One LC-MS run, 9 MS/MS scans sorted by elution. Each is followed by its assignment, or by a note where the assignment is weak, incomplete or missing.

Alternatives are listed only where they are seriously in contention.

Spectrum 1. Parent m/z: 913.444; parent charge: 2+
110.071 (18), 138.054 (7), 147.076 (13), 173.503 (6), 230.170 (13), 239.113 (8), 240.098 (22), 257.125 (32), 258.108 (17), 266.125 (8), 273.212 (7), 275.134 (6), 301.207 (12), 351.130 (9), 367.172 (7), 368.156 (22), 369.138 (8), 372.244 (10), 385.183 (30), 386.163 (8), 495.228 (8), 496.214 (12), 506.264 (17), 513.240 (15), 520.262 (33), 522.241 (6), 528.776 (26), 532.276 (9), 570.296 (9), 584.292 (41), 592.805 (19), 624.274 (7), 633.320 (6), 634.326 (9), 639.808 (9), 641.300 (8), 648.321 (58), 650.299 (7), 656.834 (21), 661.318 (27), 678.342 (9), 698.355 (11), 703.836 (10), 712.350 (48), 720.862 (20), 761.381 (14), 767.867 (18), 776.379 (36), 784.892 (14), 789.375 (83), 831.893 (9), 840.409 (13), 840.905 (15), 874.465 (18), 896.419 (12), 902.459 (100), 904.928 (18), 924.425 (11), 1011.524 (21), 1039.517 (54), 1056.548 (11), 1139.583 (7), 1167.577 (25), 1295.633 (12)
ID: [TMT6plex]-AAC[Carbamidomethyl]EQLHQQQQQQ
Match confidence: almost certain
Formula: C71[13C]4H121N24[15N]O26S; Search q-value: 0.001; From protein: Transcriptional activator protein Pur-alpha (PURA, Q00577); Residues: 290-302; Precursor neutral mass: 1824.873 Da; Specificity: one end was not made by the enzyme
Annotation:
mz,ion
110.07,immonium H
147.08,y1
230.17,intact tag
257.13,y2-H2O
258.11,y2-NH3
266.13,internal HQ
273.21,a1
275.13,y2
301.21,b1
372.24,b2
385.18,y3-H2O
386.16,y3-NH3
513.24,y4-H2O
520.26,b7++
522.24,internal HQQQ
532.28,b3
584.29,b8++
633.32,a4
639.81,b9-NH3++
648.32,b9++
661.32,b4
703.84,b10-NH3++
712.35,b10++
761.38,a5
767.87,b11-NH3++
776.38,b11++
789.38,b5
831.89,b12-NH3++
840.41,b12++
840.91,b12++ iso1
874.47,a6
902.46,b6
904.93,parent-NH3++
924.43,y7
1011.52,a7
1039.52,b7
1139.58,a8
1167.58,b8
1295.63,b9

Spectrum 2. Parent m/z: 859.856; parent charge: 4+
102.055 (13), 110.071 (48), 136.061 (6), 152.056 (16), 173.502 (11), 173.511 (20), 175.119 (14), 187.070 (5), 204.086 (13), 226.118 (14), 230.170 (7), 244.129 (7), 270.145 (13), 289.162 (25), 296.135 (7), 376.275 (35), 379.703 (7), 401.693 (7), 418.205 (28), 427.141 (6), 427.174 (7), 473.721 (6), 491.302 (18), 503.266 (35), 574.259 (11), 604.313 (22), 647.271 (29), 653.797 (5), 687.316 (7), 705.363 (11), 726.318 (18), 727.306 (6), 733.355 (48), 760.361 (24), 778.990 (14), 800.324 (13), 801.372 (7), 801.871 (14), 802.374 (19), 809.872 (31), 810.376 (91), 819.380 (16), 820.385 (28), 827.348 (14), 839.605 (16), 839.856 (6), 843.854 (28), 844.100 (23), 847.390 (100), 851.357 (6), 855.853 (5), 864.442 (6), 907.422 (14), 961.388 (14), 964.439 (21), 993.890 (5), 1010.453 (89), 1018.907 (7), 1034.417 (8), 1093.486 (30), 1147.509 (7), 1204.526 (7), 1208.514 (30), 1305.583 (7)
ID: GTDTESSGEDK[TMT6plex]DSDSM[Oxidation]EDTGHYSINDENR
Match confidence: highly likely
Formula: C131[13C]4H207N38[15N]O64S; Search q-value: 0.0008; From protein: DDB1- and CUL4-associated factor 8 (DCAF8, Q5TAQ9); Residues: 66-94; Precursor neutral mass: 3435.395 Da
Annotation:
mz,ion
102.06,immonium E
110.07,immonium H
175.12,y1
230.17,intact tag
289.16,y2
296.14,internal TGH
418.21,y3
574.26,y9++
647.27,y5
726.32,b12++
760.36,y6
827.35,b14++
843.85,parent-CH4SO++++
844.10,parent-CH4SO++++ iso1
847.39,y7
1010.45,y8
1147.51,y9
1204.53,y10
1305.58,y11

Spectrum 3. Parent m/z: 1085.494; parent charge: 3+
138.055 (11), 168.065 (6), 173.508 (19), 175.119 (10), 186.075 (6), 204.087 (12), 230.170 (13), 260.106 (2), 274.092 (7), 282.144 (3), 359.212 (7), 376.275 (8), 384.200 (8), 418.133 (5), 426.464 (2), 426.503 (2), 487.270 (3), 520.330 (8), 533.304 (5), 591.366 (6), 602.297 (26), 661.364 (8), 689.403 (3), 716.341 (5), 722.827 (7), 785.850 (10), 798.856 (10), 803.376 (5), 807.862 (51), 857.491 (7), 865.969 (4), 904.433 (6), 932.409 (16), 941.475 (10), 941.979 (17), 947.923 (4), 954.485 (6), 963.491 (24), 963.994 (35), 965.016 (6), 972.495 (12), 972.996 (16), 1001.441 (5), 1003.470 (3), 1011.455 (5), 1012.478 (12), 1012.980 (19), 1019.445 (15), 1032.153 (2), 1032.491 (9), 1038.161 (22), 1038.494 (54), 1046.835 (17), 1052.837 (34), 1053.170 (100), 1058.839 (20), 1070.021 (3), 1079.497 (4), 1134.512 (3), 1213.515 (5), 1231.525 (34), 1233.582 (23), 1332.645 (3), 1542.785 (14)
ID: [TMT6plex]-EQDNSESPN[Deamidated]GRT[Phospho]SPLVSQNNEQGSTLR
Match confidence: highly likely
Formula: C124[13C]4H210N40[15N]O56P; From protein: Probable JmjC domain-containing histone demethylation protein 2C (JMJD1C, Q15652); Residues: 2041-2067; Precursor neutral mass: 3253.460 Da
Annotation:
mz,ion
175.12,y1
230.17,intact tag
359.21,b1
487.27,b2
533.30,y5
602.30,b3
661.36,y6
716.34,b4
722.83,b11++
803.38,b5
807.86,b13-H3PO4++
932.41,b6
963.49,y18-H3PO4++
963.99,y18-H3PO4++ iso1
1001.44,b7-H2O
1003.47,y18-H2O++
1011.46,b16++
1012.48,y18++
1012.98,y18++ iso1
1019.45,b7
1052.84,parent-H3PO4+++
1053.17,parent-H3PO4+++ iso1
1079.50,parent-H2O+++
1213.52,b9-H2O
1231.53,b9
1233.58,y11
1332.65,y12
1542.79,y14

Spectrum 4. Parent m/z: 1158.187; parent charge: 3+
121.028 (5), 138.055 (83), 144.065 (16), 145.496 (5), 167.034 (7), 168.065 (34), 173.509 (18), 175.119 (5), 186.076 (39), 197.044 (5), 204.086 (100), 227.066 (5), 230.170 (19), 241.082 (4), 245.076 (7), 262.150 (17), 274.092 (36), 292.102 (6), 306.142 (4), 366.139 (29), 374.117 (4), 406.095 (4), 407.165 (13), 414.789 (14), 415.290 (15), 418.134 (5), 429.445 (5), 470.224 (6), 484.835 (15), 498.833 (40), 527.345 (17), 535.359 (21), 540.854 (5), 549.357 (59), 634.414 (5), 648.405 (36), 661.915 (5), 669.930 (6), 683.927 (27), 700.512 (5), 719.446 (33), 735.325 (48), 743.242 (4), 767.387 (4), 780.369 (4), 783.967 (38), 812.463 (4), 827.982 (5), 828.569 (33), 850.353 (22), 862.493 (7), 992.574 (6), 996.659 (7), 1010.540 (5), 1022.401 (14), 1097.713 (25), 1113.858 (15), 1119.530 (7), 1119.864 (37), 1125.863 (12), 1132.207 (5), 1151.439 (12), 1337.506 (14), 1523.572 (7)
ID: [TMT6plex]-LK[TMT6plex]QPATPTAAESS[Phospho]EGEGEEGDDGGETESR
Match confidence: about even
Next best: [TMT6plex]-LK[TMT6plex]QPATPTAAES[Phospho]SEGEGEEGDDGGETESR (about even)
The fragments leave the site open.
From protein: ATPase WRNIP1 (WRNIP1, Q96S55); Residues: 80-108; Precursor neutral mass: 3471.539 Da
Annotation for the leading candidate:
mz,ion
175.12,y1
230.17,intact tag
262.15,y2
414.79,b3++
415.29,b3++ iso1
470.22,internal PTAAE
498.83,b5++
549.36,b6++
648.41,b8++
683.93,b9++
700.51,b2
719.45,b10++
735.33,y7
783.97,b11++
828.57,b3
850.35,y8
996.66,b5
1022.40,y10
1097.71,b6
1151.44,y11
1337.51,y13
1523.57,y15

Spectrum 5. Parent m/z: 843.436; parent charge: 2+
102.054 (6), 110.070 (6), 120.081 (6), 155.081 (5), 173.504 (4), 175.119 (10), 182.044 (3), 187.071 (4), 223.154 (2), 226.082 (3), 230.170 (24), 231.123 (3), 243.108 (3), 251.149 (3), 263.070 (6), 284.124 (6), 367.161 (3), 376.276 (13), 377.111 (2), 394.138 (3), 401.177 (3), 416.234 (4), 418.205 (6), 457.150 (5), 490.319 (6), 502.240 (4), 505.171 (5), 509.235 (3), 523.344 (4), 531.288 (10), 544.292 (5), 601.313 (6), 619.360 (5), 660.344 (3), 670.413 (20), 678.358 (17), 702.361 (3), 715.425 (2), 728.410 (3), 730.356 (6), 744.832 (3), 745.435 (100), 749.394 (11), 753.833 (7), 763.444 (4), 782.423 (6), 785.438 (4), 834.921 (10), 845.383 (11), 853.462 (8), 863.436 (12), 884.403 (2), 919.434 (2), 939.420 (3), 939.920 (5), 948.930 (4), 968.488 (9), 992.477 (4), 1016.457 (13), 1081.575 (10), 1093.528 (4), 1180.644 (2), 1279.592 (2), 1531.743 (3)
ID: [TMT6plex]-NNNSNQN[Deamidated]FFK[TMT6plex]
Match confidence: more likely than not
Precursor neutral mass: 1684.857 Da
Annotation:
mz,ion
120.08,immonium F
230.17,intact tag
376.28,y1
523.34,y2
670.41,y3
785.44,y4
834.92,parent-NH3++
884.40,b6-NH3
1016.46,b7

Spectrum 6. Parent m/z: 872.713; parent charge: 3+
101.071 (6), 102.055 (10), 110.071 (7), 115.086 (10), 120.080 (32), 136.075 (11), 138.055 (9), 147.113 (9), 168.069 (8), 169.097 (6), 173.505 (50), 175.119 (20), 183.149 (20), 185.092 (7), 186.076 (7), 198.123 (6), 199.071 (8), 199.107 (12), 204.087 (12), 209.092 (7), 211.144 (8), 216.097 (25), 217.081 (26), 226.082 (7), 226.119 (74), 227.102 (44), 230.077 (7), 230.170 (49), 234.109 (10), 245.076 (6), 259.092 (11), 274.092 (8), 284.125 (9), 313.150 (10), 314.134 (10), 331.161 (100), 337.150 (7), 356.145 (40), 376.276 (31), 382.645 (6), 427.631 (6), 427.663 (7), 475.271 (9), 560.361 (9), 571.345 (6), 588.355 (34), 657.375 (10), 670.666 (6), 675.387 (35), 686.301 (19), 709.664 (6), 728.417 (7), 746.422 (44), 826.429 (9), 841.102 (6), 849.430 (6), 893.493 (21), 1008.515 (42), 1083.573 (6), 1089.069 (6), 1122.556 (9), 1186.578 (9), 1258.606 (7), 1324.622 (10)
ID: [TMT6plex]-GSTISAFDGGSDSSSESEPEEPQS
Match confidence: highly likely
Formula: C103[13C]4H163N26[15N]O49; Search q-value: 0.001; From protein: Protein max (MAX, P61244); Residues: 128-151; Precursor neutral mass: 2615.117 Da; Specificity: one end was not made by the enzyme
Annotation:
mz,ion
101.07,immonium Q
102.06,immonium E
120.08,immonium F
198.12,internal PQ-CO
199.11,internal EP-CO
209.09,internal EP-H2O
216.10,y2-H2O
217.08,y2-NH3
226.12,internal PQ
227.10,internal EP
230.08,internal DGG
230.17,intact tag
234.11,y2
259.09,internal EE
313.15,y3-H2O
314.13,y3-NH3
331.16,y3
356.15,internal EPE
475.27,b3
560.36,a4
588.36,b4
657.38,b5-H2O
675.39,b5
686.30,y6
728.42,b6-H2O
746.42,b6
893.49,b7
1008.52,b8
1122.56,b10
1324.62,b12

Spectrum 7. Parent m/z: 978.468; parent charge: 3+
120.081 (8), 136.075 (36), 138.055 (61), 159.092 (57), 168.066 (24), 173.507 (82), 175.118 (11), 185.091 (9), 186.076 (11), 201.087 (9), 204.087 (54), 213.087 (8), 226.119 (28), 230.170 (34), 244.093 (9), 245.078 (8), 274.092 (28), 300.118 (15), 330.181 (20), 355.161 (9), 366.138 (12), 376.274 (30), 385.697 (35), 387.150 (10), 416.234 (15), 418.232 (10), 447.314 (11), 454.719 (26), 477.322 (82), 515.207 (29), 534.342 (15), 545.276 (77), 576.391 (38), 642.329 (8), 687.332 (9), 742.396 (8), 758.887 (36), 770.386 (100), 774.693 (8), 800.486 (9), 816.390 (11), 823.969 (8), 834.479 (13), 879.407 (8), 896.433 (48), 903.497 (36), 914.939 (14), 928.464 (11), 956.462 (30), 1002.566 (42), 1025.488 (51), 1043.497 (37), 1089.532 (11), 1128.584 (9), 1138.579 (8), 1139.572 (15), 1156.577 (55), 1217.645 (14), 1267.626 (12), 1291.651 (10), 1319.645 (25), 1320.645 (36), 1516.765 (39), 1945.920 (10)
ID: [TMT6plex]-ADEPQWSLYPSDSQVS[Phospho]EEVK[TMT6plex]T
Match confidence: highly likely
Formula: C120[13C]8H196N27[15N]2O47P; From protein: Secretogranin-1 (CHGB, P05060); Residues: 134-154; Precursor neutral mass: 2932.382 Da; Specificity: one end was not made by the enzyme
Annotation:
mz,ion
136.08,immonium Y
159.09,immonium W
185.09,internal PS
226.12,internal PQ
230.17,intact tag
245.08,internal DE
300.12,internal PSD
355.16,internal EPQ
387.15,internal PSDS
416.23,b2
477.32,y2
515.21,internal PSDSQ
545.28,b3
576.39,y3
642.33,b4
742.40,a5
758.89,y12-H3PO4++
770.39,b5
834.48,y5
903.50,y6-H3PO4
956.46,b6
1002.57,y7-H3PO4
1025.49,b7-H2O
1043.50,b7
1128.58,a8
1138.58,b8-H2O
1156.58,b8
1217.65,y9-H3PO4
1291.65,a9
1319.65,b9
1320.65,b9 iso1
1516.77,y12-H3PO4

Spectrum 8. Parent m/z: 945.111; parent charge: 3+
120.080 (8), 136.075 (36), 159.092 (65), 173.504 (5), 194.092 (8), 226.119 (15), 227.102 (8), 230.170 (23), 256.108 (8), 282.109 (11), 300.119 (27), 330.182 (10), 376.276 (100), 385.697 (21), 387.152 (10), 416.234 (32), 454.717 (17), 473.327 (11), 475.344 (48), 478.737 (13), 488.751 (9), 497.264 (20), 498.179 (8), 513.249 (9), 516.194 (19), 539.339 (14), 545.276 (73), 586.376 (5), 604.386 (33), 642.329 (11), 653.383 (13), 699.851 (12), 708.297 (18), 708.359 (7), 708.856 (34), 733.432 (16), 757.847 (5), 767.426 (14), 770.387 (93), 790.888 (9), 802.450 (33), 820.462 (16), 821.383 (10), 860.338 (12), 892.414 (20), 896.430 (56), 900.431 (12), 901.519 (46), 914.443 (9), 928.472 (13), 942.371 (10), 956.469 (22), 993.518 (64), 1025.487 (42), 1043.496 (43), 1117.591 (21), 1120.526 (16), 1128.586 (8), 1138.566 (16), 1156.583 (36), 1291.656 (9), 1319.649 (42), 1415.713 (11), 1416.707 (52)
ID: [TMT6plex]-ADEPQWSLYPSDS[Phospho]Q[Deamidated]VSEEVK[TMT6plex]
Match confidence: more likely than not
Next best: [TMT6plex]-ADEPQWSLYPSDSQVS[Phospho]EEVK[TMT6plex] with an M+1 precursor (less likely)
From protein: Secretogranin-1 (CHGB, P05060); Residues: 134-153; Precursor neutral mass: 2832.311 Da
Annotation for the leading candidate:
mz,ion
136.08,immonium Y
159.09,immonium W
226.12,internal PQ
227.10,internal EP
230.17,intact tag
282.11,internal PSD-H2O
300.12,internal PSD
376.28,y1
416.23,b2
475.34,y2
545.28,b3
586.38,y3-H2O
604.39,y3
642.33,b4
708.86,y11-H3PO4++
733.43,y4
757.85,y11++
770.39,b5
802.45,y5-H2O
820.46,y5
901.52,y6-H2O
928.47,a6
956.47,b6
1025.49,b7-H2O
1043.50,b7
1117.59,y8-H3PO4
1128.59,a8
1138.57,b8-H2O
1156.58,b8
1291.66,a9
1319.65,b9
1416.71,b10

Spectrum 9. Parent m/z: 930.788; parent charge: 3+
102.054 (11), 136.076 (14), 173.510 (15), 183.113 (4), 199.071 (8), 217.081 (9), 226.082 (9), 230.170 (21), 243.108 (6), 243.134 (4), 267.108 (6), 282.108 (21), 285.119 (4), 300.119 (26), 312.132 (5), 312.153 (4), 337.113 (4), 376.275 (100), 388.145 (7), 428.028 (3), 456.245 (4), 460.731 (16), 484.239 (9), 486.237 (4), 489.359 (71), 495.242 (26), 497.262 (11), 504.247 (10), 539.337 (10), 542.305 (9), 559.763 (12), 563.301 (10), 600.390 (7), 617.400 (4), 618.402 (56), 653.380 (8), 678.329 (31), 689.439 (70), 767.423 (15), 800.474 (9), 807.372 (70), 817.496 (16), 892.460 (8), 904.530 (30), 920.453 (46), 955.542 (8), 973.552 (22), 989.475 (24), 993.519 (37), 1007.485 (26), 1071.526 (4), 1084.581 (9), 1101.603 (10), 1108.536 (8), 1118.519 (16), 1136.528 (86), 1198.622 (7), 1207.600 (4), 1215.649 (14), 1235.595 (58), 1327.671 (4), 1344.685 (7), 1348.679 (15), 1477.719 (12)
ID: [TMT6plex]-GFEDELSEVLENQS[Phospho]SQAELK[TMT6plex]
Match confidence: highly likely
Formula: C111[13C]8H191N26[15N]2O46P; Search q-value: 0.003; From protein: Chromogranin-A (CHGA, P10645); Residues: 99-118; Precursor neutral mass: 2789.342 Da; Specificity: one end was not made by the enzyme
Annotation:
mz,ion
102.05,immonium E
199.07,internal SE-H2O
217.08,internal SE
230.17,intact tag
243.11,internal NQ
243.13,internal EL
376.28,y1
456.25,internal VLEN
489.36,y2
563.30,b3
600.39,y3-H2O
618.40,y3
678.33,b4
689.44,y4
800.47,y5-NH3
807.37,b5
817.50,y5
892.46,a6
904.53,y6
920.45,b6
973.55,y7-H3PO4
989.48,b7-H2O
1007.49,b7
1071.53,y7
1101.60,y8-H3PO4
1108.54,a8
1118.52,b8-H2O
1136.53,b8
1207.60,a9
1215.65,y9-H3PO4
1235.60,b9
1344.69,y10-H3PO4
1348.68,b10
1477.72,b11

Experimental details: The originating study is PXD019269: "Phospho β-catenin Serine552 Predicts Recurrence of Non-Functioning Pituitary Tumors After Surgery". Derived from Homo sapiens. Digestion: trypsin. Mass spectrometer LTQ Orbitrap, fragmentation HCD.